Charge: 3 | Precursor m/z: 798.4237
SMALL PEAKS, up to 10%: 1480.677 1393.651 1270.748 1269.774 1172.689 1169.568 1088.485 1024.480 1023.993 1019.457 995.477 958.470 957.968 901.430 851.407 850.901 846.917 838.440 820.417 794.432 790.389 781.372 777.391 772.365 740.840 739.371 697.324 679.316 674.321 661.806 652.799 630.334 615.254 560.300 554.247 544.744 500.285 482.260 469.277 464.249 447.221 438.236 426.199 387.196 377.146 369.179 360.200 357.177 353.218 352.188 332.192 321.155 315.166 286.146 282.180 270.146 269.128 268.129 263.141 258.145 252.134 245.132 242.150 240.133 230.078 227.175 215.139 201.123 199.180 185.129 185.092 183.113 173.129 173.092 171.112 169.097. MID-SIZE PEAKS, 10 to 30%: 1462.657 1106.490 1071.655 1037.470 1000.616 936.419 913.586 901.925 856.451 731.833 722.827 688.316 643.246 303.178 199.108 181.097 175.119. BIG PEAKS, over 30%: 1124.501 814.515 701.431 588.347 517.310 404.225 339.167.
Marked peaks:
175.119 → y1 +R
303.178 → y2 +Q
404.225 → y3 +T
517.310 → y4 +L
588.347 → y5 +A
701.431 → y6 +L
814.515 → y7 +L
913.586 → y8 +V
1000.616 → y9 +S
1071.655 → y10 +A
230.078 → b2 +ND
377.146 → b3 +F
643.246 → b5 +EH
936.419 → b8 +PPV
1037.470 → b9 +T
1124.501 → b10 +S
661.806 → b12^2 +PT
1393.651 → b13 +A
697.324 → b13^2
1480.677 → b14 +S
740.840 → b14^2
846.917 → b16^2 +VL
387.196 → y3-NH3
500.285 → y4-NH3
1019.457 → b9-H2O
1106.490 → b10-H2O
554.247 → b10-NH3^2
652.799 → b12-H2O^2
688.316 → b13-H2O^2
1462.657 → b14-H2O
731.833 → b14-H2O^2
781.372 → b15-H2O^2
615.254 → a5
171.112 → int PT-CO
173.092 → int TA
173.129 → int VT-CO
181.097 → int PT-H2O
183.113 → int VT-H2O
185.092 → int SP
185.129 → int LA
199.108 → int PT
199.180 → int LL-CO
201.123 → int VT
215.139 → int LT
227.175 → int LL
240.133 → int ASV-H2O
252.134 → int PTA-H2O
258.145 → int ASV
270.146 → int PTA
357.177 → int SPTA
482.260 → int PPVTS
Potential peptides:
#1 NDFEHPPVTSPTASVLLALTQR [near certain, 99%]
Formula: C106H169N29O34 | Monoisotopic mass: 2392.2387 Da | Error: +4.4 ppm | Share of listed intensity explained: 73% | Backbone bonds with an ion: 16 of 21 | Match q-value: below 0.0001 | Order not fixed by the main ion series: N1-D2, E4-H5, P6-V8, P11-T12
Apparently also in the isolation window: DKVVADLGC(+57.02)GTGILSMFAAQGGAR (3+, m/z 798.74): y4 360.200, y7 630.334, b9 958.470, y10 995.477

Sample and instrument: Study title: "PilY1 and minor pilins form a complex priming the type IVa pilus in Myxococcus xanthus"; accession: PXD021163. Organism(s): Myxococcus xanthus DK 1622. Experimental condition: strain: DK1622 derivative. For digestion, trypsin was used. Spectrometer: Q Exactive.